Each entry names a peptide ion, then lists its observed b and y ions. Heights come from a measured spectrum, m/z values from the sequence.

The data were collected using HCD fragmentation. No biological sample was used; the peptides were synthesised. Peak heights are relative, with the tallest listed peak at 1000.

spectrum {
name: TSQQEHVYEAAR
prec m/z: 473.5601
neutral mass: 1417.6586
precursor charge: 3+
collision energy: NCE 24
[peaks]
175.119 (33) y1
189.087 (367) b2
246.156 (22) y2
305.153 (11) y5 2+
317.193 (89) y3
354.687 (22) y6 2+
356.156 (56) b6 2+
405.691 (44) b7 2+
423.217 (100) y7 2+
445.204 (11) b4
446.236 (144) y4
487.738 (122) y8 2+
551.767 (278) y9 2+
609.299 (311) y5
615.797 (767) y10 2+
659.313 (1000) y11 2+
708.367 (89) y6
711.306 (33) b6
810.374 (11) b7
845.426 (44) y7
974.469 (22) y8
}

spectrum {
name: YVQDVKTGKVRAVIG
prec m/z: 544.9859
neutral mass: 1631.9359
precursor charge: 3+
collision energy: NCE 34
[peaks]
189.123 (92) y2
263.139 (265) b2
391.198 (31) b3
450.785 (41) y9 2+
506.225 (31) b4
514.832 (194) y10 2+
515.330 (163) y5
564.367 (398) y11 2+
614.398 (153) y6
621.880 (337) y12 2+
637.864 (20) b11 2+
673.383 (31) b12 2+
685.909 (1000) y13 2+
722.917 (82) b13 2+
735.444 (398) y14 2+
742.493 (61) y7
799.515 (337) y8
900.562 (541) y9
1028.657 (194) y10
1127.726 (51) y11
1242.753 (31) y12
}

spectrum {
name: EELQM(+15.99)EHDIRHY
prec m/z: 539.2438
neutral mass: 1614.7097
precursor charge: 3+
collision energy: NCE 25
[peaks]
182.081 (80) y1
259.092 (190) b2
294.666 (280) y4 2+
319.140 (30) y2
352.180 (20) y5 2+
372.177 (20) b3
420.709 (110) y6 2+
475.241 (40) y3
485.230 (200) y7 2+
500.235 (20) b4
558.748 (1000) y8 2+
588.325 (60) y4
622.777 (770) y9 2+
679.320 (900) y10 2+
703.352 (40) y5
717.825 (60) b11 2+
743.841 (80) y11 2+
840.411 (10) y6
}

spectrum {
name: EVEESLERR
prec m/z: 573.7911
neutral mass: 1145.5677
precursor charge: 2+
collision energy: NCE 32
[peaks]
175.119 (1000) y1
229.118 (400) b2
330.693 (650) y5 2+
331.220 (690) y2
358.161 (200) b3
395.214 (780) y6 2+
459.736 (420) y7 2+
487.203 (70) b4
509.270 (860) y8 2+
573.347 (150) y4
660.379 (200) y5
789.421 (150) y6
816.362 (70) b7
918.464 (310) y7
972.463 (370) b8
}

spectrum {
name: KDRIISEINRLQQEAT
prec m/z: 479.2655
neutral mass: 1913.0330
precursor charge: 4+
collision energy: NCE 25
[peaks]
120.066 (690) y1
191.103 (60) y2
313.703 (20) b5 2+
409.239 (30) b10 3+
421.740 (50) b7 2+
446.933 (30) b11 3+
478.282 (50) b8 2+
489.619 (260) b12 3+
532.306 (540) b13 3+
575.320 (1000) b14 3+
598.999 (190) b15 3+
601.312 (20) y10 2+
613.354 (20) b10 2+
669.896 (40) b11 2+
733.926 (180) b12 2+
797.955 (160) b13 2+
842.473 (10) b7
862.476 (230) b14 2+
}